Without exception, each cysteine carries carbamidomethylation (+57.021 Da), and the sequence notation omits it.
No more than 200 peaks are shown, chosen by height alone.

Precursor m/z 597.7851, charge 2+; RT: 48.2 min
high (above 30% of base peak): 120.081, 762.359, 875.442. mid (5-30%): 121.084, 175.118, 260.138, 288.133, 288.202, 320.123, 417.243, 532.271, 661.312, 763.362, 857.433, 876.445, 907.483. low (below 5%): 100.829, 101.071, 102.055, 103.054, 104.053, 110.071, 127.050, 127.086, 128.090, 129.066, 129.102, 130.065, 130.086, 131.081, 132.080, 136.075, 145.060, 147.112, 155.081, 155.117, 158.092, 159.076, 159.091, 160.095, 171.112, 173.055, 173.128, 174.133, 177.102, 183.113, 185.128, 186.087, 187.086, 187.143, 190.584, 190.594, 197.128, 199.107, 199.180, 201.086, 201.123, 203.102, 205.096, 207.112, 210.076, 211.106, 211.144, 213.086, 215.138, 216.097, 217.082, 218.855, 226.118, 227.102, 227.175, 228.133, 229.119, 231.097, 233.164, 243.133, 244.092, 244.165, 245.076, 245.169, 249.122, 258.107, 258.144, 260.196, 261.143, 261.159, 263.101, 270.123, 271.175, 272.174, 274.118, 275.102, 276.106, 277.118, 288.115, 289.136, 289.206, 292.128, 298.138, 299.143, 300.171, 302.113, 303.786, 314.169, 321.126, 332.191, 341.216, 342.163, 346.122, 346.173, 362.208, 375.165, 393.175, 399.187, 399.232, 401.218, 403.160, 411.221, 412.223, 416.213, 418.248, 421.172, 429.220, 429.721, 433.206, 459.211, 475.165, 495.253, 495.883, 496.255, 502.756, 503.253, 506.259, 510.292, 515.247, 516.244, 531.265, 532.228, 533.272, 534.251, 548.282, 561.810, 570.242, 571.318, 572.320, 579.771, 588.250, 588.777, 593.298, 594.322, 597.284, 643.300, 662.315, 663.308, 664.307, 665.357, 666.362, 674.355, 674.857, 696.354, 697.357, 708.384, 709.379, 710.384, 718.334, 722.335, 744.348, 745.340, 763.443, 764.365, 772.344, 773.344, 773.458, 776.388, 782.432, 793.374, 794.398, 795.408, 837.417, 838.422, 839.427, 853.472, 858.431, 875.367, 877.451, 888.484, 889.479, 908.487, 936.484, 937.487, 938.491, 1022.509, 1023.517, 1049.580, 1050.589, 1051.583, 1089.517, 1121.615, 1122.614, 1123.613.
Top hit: DGFLTEDEIR
Certainty: 0.99
Mods: none | Elemental formula: C51H79N13O20 | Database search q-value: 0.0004 | From protein: Reticulocalbin-2-like (LOC116288785, A0A6P8HFX3) | Position in protein: 159-168
Labelled peaks: imm. E at 102.055; imm. F at 120.081; imm. F M+1 at 121.084; a2 at 145.060; y1-NH3 at 158.092; b2 at 173.055; y1 at 175.118; int. GF-CO at 177.102; int. LT-CO at 187.143; int. LT-H2O at 197.128; int. TE-CO at 203.102; int. GF at 205.096; int. TE-H2O at 213.086; int. LT at 215.138; int. ED-CO at 217.082; int. TE at 231.097; int. FL-CO at 233.164; int. EI at 243.133; int. ED at 245.076; int. FL at 261.159; y2-NH3 at 271.175; y2 at 288.202; y2 M+1 at 289.206; a3 at 292.128; b3-H2O at 302.113; b3 at 320.123; b3 M+1 at 321.126; int. TED at 346.122; int. FLT at 362.208; y3-H2O at 399.232; y3 at 417.243; y3 M+1 at 418.248; y7-H2O²⁺ at 429.220; y7-H2O²⁺ M+1 at 429.721; b4 at 433.206; int. TEDE at 475.165; y8-H2O²⁺ at 502.756; y8-H2O²⁺ M+1 at 503.253; a5 at 506.259; y4-NH3 at 515.247; b5-H2O at 516.244; y9-H2O²⁺ at 531.265; y4 at 532.271; y4 M+1 at 533.272; b5 at 534.251; parent-H2O²⁺ at 588.777; y5-H2O at 643.300; y5 at 661.312; y5 M+1 at 662.315; y6-H2O at 744.348; y6-NH3 at 745.340; y6 at 762.359; y6 M+1 at 763.362; y6 M+2 at 764.365; y7-H2O at 857.433; y7-H2O M+1 at 858.431; y7 at 875.442; y7 M+1 at 876.445; y7 M+2 at 877.451; y8 at 1022.509; y8 M+1 at 1023.517

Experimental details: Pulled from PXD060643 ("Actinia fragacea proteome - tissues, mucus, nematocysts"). Species of origin: Actinia fragacea. Sample conditions: extract: SDT buffer protein extract, trypsin digest. Enzyme used for proteolysis: trypsin. How were the spectra acquired? On Q Exactive HF, using HCD.